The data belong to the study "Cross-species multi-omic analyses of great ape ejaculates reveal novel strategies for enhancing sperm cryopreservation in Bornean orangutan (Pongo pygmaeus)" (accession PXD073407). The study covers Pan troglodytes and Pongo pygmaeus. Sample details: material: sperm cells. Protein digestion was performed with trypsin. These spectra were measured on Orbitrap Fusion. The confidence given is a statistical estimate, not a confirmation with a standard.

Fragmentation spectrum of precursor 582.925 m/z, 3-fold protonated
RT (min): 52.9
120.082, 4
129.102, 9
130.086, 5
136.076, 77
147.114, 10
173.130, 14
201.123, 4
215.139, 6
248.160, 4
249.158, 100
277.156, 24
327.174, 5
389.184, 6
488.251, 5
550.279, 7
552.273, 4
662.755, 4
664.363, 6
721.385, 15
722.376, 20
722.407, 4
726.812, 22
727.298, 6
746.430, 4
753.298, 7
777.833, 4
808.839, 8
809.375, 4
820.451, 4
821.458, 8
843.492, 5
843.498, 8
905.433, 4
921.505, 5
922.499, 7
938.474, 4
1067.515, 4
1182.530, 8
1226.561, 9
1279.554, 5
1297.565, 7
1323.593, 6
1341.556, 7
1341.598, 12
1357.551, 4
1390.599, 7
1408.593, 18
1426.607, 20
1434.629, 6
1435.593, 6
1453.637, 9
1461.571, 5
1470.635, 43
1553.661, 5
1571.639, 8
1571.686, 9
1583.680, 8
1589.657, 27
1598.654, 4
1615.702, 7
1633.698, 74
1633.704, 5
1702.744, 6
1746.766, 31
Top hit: LYEDDETPGALSGLTK + a calcium ion in place of two protons (+37.947 Da) (site open) (confidence 0.90)
Neutral mass: 1745.753 Da
Peak assignments: a2 at 249.16 | immonium Y at 136.08 | y15 at 1633.70 | y14 at 1470.64 | b2 at 277.16 | y14-H2O(2+) at 726.81 | y13 at 1341.60 | y1 at 147.11 | y12 at 1226.56 | y1-H2O at 129.10 | y15-NH3(2+) at 808.84 | y15-H2O at 1615.70 | int(LT) at 215.14 | y13-H2O at 1323.59 | y14-NH3(2+) at 727.30 | y1-NH3 at 130.09 | y9 at 843.49 | y2 at 248.16 | y8 at 746.43 | y4-NH3(2+) at 201.12